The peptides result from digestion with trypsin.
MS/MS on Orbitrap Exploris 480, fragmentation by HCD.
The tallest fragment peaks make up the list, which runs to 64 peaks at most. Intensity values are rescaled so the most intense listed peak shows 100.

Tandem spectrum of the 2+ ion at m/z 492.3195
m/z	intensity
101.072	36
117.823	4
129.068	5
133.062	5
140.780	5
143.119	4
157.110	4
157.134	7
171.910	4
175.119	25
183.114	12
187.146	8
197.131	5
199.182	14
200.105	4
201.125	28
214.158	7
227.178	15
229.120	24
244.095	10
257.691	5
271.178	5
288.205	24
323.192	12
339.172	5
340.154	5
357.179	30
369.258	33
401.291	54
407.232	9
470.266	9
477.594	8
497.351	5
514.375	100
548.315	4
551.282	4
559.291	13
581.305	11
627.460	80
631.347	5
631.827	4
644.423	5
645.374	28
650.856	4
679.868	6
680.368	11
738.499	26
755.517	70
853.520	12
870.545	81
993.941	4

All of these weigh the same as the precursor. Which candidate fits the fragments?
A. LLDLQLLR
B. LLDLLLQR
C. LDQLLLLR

Option C. b and y ions with a match: 5 for A, 3 for B and 11 for C.

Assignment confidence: very high, 99%
Fragment ions: [(175.119, "y1+ +R"), (288.205, "y2+ +L"), (401.291, "y3+ +L"), (514.375, "y4+ +L"), (257.691, "y4++"), (627.460, "y5+ +L"), (755.517, "y6+ +Q"), (870.545, "y7+ +D"), (229.120, "b2+ +LD"), (357.179, "b3+ +Q"), (470.266, "b4+ +L"), (157.110, "y1-H2O+"), (271.178, "y2-NH3+"), (497.351, "y4-NH3+"), (738.499, "y6-NH3+"), (853.520, "y7-NH3+"), (339.172, "b3-H2O+"), (340.154, "b3-NH3+"), (201.125, "a2+"), (199.182, "LL-CO internal"), (227.178, "LL internal"), (244.095, "DQ internal"), (101.072, "immonium Q")]